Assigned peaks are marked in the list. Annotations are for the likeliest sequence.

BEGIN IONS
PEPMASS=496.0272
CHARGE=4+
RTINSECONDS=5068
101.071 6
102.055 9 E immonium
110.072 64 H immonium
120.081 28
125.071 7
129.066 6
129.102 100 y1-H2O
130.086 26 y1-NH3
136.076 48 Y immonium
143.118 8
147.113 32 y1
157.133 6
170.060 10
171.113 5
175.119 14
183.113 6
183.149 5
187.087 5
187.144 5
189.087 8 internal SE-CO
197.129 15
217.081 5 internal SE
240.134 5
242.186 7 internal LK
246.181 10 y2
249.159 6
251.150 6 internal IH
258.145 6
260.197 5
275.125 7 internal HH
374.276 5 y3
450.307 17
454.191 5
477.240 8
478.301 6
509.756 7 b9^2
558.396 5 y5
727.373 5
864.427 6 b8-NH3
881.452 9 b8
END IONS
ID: KSENTAIHHYLEALKVK (prob. 90%)
Mods: none
Formula: C89H145N25O26
Calculated monoisotopic mass: 1980.0793 Da
Bond coverage: 6 of 16
From protein: Interferon-induced protein with tetratricopeptide repeats 5 (IFIT5, Q13325)
Organism: Homo sapiens
Order not shown by the fragments: K1-H8, Y10-E12, A13-L14

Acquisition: Species sampled: Homo sapiens. The sample was digested using trypsin. Fragmented using HCD.